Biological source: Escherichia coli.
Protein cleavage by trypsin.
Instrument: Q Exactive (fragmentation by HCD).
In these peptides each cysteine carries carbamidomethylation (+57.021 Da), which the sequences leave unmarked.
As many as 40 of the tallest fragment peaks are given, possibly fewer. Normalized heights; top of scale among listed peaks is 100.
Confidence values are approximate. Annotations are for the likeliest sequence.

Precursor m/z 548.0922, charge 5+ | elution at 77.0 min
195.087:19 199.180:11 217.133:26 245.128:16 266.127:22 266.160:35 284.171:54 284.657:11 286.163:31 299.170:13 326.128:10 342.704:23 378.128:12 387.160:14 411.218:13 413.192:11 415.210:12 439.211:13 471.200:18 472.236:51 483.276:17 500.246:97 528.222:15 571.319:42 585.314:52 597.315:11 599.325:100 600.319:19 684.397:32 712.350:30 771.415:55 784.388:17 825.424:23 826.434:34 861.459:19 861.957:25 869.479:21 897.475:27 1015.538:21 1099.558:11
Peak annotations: 284.171 is y2, 415.210 is y3, 472.236 is y4, 585.314 is y5, 684.397 is y6, 771.415 is y7, 1015.538 is y9, 500.246 is b4, 599.325 is b5, 826.434 is b7, 897.475 is b8, 861.459 is b16 2+, 266.160 is y2-H2O, 571.319 is a5, 869.479 is a8, 195.087 is GH internal, 217.133 is PF-CO internal, 245.128 is PF internal, 299.170 is INA internal, 326.128 is GMH internal, 387.160 is DRD internal, 413.192 is AGHF internal, 439.211 is LGMH internal, 471.200 is HFAD internal, 861.957 is b16 2+ 13C
Peptide: IDRDVINALIAGHFADPFSVLGMHK
Estimated probability: 0.90
Close rivals: none in contention
Formula: C124H194N34O34S; Calculated monoisotopic mass: 2735.4217 Da; Precursor mass error: +1.0 ppm; Bond coverage: 11 of 24; Organism: Escherichia coli; Precursor neutral mass: 2735.425 Da